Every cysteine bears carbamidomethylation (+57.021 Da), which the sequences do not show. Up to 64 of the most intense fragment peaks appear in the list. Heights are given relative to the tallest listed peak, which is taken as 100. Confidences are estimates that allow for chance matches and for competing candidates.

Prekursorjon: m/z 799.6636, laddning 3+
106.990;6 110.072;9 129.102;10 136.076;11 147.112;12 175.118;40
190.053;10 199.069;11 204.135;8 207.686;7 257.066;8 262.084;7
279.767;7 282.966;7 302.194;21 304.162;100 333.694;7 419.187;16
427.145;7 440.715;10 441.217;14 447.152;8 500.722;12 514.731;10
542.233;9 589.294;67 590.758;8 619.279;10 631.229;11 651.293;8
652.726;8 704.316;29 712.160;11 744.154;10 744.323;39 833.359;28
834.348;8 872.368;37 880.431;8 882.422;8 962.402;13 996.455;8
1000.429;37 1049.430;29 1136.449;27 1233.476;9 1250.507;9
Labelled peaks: 175.118 is y(1) +R | 304.162 is y(2) +E | 419.187 is y(3) +D | 589.294 is y(5) +GL | 704.316 is y(6) +D | 833.359 is y(7) +E | 962.402 is y(8) +E | 1049.430 is y(9) +S | 1136.449 is y(10) +S | 1250.507 is y(11) +N | 744.323 is b(6) | 872.368 is b(7) +Q | 1000.429 is b(8) +Q | 500.722 is b(8)^2 | 1233.476 is y(11)-NH3 | 262.084 is int M(ox)N
Sequence: LDDREDQQM(ox)NSSEEDGLDER
Confidence: firm
PTMs: oxidation on M9
Formula: C91H145N29O45S
Monoisotopic mass: 2395.9670 Da
Precursor error: +0.8 ppm
Bonds covered: 13 of 19
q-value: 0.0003
From protein: Uncharacterized protein (PHATRDRAFT_42689, B7FP70)
Residues: 607-626
Stretches of unproven order: L1-D6, G16-L17

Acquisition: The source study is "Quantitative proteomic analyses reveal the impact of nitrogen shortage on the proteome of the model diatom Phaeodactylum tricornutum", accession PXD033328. Biological source: Phaeodactylum tricornutum. Protein digestion was performed with trypsin. How were the spectra acquired? On Q Exactive HF, using HCD.